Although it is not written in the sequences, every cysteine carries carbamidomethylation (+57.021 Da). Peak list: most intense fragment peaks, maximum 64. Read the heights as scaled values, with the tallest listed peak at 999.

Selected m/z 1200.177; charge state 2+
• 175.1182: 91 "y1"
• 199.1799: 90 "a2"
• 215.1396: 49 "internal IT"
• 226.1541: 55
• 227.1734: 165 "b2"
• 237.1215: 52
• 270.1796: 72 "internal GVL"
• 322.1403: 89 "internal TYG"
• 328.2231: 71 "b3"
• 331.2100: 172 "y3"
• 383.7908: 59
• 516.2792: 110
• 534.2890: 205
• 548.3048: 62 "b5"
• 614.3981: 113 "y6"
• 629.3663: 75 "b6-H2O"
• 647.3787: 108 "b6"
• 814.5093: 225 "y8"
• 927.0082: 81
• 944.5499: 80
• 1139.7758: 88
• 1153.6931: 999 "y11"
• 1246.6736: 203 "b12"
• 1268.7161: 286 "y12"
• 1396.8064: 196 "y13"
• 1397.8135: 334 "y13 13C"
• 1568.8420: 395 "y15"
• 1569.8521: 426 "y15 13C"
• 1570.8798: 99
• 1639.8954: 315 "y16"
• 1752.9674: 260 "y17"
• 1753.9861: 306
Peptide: LITYGVLAGDKDPIESIGLIGVR
Match probability: 99%
Close rivals: none close
Intensity explained: 81%
Neutral mass: 2398.339 Da
Order taken from the database: Y4-G5, G9-D10, P13-E15, S16-I17, G18-I20, G21-V22

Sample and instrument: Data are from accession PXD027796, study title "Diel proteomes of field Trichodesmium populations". Sample conditions: organism: Trichodesmium; material: colonies of mixed morphology; setting: open ocean surface, subtropical Atlantic; extract: SDS protein extract, tryptic digest. Proteins were digested with trypsin. Acquisition was done on Q Exactive HF.